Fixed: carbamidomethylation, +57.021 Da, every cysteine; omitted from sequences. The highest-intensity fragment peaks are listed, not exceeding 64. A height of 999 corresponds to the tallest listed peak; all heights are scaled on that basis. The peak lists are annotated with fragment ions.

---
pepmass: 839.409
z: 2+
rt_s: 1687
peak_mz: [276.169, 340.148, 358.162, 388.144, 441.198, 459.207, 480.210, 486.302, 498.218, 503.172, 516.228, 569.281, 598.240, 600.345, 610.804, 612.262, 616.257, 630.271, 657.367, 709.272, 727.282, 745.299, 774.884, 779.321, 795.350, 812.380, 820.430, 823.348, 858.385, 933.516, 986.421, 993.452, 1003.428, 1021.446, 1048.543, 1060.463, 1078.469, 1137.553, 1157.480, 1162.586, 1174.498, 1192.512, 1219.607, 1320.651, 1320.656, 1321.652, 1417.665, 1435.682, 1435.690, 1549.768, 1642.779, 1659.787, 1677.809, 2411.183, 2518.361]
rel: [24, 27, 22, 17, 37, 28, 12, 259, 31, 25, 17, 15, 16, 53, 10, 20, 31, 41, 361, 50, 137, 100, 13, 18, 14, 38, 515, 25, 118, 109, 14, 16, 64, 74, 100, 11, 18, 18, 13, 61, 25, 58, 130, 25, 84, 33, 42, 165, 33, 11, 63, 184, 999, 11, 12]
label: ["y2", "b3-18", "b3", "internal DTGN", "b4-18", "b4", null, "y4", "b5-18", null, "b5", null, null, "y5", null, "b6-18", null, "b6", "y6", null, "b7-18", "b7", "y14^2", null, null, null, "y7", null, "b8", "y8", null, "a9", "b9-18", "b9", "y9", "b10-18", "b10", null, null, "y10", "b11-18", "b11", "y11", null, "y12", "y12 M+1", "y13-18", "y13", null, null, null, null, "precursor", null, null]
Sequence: EIDTGNDIYGNPITR - 0.99
Modified residues: none; Formula: C71H112N20O27; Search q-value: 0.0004; Neutral mass: 1676.803 Da; Residues whose order the peaks leave open: P12-I13, T14-R15

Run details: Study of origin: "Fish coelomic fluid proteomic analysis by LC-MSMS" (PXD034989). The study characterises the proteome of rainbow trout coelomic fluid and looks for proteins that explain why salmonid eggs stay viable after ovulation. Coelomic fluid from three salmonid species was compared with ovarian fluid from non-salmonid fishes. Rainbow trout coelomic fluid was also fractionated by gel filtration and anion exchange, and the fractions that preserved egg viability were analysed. Digestion protease: trypsin. For these measurements the instrument was timsTOF Pro.